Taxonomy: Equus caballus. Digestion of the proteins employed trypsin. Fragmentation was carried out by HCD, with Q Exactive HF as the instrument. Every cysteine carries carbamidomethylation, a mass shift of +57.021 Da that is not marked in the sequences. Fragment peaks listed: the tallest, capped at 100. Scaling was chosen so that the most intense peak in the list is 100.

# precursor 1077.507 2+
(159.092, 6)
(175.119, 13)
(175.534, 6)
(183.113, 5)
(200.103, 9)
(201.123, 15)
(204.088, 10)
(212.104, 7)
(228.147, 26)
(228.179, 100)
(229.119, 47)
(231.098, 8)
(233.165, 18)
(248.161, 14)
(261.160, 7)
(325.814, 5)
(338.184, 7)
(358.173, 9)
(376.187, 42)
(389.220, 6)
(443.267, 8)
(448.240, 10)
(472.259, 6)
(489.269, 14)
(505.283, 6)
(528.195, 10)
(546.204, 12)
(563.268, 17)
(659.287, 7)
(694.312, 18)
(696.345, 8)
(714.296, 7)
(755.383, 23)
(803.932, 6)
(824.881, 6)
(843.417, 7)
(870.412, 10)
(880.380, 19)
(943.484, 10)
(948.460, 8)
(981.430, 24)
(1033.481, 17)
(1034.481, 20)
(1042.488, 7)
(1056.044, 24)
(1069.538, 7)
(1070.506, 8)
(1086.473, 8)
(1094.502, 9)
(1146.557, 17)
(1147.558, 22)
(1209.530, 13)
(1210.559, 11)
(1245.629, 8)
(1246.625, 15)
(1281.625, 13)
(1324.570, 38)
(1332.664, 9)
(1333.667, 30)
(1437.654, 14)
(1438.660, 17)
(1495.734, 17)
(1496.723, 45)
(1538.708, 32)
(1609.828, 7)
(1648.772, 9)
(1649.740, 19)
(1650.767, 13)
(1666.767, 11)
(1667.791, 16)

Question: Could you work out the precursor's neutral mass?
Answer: 2152.999 Da. Working: subtract the proton mass 1.00728 from the m/z, then multiply by 2.

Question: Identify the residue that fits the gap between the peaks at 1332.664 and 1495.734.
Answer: The gap is 163.070, which matches tyrosine (Y), residue mass 163.063.

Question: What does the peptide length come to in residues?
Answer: Residue count: 18.

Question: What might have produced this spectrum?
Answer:
- TEEDAIYSVIYDGYNVFR 99%

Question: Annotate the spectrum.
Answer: {"175.119": "y1", "755.383": "y6", "870.412": "y7", "1033.481": "y8", "1146.557": "y9", "1245.629": "y10", "1332.664": "y11", "1495.734": "y12", "231.098": "b2", "546.204": "b5", "659.287": "b6", "528.195": "b5-18", "1438.660": "b13-18", "1034.481": "y8 isotope", "1147.558": "y9 isotope"}
Looks chimeric with: EVFIQTLDDLTWMDAETK, 2+, precursor 1078.02. Ions: b2 229.119, y2 248.161, b3 376.187, y4 448.240, b4 489.269, y5 563.268, y6 694.312, y11 1324.570, y12 1437.654, y13 1538.708, y14 1666.767